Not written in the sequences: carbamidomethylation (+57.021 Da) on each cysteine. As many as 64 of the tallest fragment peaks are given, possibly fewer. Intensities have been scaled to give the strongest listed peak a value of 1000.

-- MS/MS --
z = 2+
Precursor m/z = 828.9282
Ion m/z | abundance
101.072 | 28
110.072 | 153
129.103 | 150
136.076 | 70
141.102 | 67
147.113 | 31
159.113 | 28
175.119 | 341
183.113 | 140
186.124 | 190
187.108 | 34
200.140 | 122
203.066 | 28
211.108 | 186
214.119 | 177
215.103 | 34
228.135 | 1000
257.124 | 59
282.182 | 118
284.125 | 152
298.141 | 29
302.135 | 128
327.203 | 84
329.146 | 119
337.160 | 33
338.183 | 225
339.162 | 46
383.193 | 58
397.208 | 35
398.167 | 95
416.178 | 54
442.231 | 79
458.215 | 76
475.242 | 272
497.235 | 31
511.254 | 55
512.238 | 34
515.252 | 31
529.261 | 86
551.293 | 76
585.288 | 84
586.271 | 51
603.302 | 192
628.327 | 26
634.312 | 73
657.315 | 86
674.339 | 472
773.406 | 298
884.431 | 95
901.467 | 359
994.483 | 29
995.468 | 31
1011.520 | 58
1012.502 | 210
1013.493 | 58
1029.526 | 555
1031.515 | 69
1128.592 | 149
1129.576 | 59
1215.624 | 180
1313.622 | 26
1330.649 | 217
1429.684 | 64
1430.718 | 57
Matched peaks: 101.07 = Q immonium, 110.07 = H immonium, 136.08 = Y immonium, 159.11 = internal SV-28, 175.12 = y1, 186.12 = internal NV-28, 187.11 = internal SV, 200.14 = a2, 203.07 = internal DS, 211.11 = b2-17, 214.12 = internal NV, 215.10 = internal VD, 228.14 = b2, 257.12 = internal QQ, 284.13 = internal VDS-18, 302.14 = internal VDS, 327.20 = b3, 329.15 = internal NVD, 337.16 = internal AQH, 338.18 = y2, 416.18 = internal NVDS, 442.23 = b4, 458.22 = y3-17, 475.24 = y3, 511.25 = b5-18, 512.24 = b5-17, 529.26 = b5, 585.29 = y4-18, 586.27 = y4-17, 603.30 = y4, 628.33 = b6, 657.32 = y5-17, 674.34 = y5, 773.41 = y6, 901.47 = y7, 1012.50 = y8-17, 1029.53 = y8, 1128.59 = y9, 1215.62 = y10, 1313.62 = y11-17, 1330.65 = y11
Best candidate: INVDSVQQVAQHYR (firm, 99%)
Modifications: none
Theoretical neutral mass: 1655.8380 Da
Mass error: +2.3 ppm
Bond coverage: 12 of 13
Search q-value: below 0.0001
Source protein: Thioredoxin (trx, P42115)
Protein positions: 61-74
Taxon: Neurospora crassa
Observed mass: 1655.842 Da
Residues whose order the peaks leave open: I1-N2

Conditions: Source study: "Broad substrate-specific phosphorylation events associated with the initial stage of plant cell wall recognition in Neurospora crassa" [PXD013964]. Organism: Neurospora crassa. Sample conditions: strain: FGSC 2489; genotype: wild type; medium: Vogel's salts, pre-grown on 2% sucrose; treatment: cellobiose; dose: 0.5%; time: 2 minute. Protease used: trypsin. Acquisition instrument: Q Exactive.